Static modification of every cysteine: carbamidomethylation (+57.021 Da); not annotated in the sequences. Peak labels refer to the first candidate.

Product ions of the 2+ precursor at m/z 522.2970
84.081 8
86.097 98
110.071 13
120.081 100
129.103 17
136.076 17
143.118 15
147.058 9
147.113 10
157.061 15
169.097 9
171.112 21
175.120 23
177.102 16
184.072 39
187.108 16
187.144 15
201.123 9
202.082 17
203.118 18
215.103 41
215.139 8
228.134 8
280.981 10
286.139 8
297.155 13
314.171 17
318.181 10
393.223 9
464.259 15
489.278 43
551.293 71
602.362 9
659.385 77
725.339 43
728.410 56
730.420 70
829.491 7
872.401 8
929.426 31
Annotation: y1+ +R (175.120), y5+ (489.278), y6+ +L (602.362), y7+ +G (659.385), y8+ +A (730.420), y9+ +V (829.491), b2+ +VD (215.103), b3+ +V (314.171), a2+ (187.108), int VAG (228.134), int DVA (286.139), immonium L/I (86.097)
Likeliest peptide: VDVAGLGSIGR
Posterior probability: 0.99
Other possibilities: none
PTMs: none
Theoretical neutral mass: 1042.5771 Da
Cleavages seen: 6 of 10
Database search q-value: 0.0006
Protein match: Actin-related protein 2/3 complex subunit 5 (BJF96_g7958, A0A2J8ER52)
Specificity: one end was not made by the enzyme

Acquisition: The sample analysed here came from Verticillium dahliae JR2. Sample details: strain: JR2; material: mycelium; medium: simulated xylem medium; time: 2 days; extract: GFP pull-down eluate. Peptides were generated by digestion with trypsin. The mass spectrometer used for acquisition was Q Exactive HF. These are deconvoluted peaks, so an ion of higher charge, the precursor included, can appear at its 1+ m/z.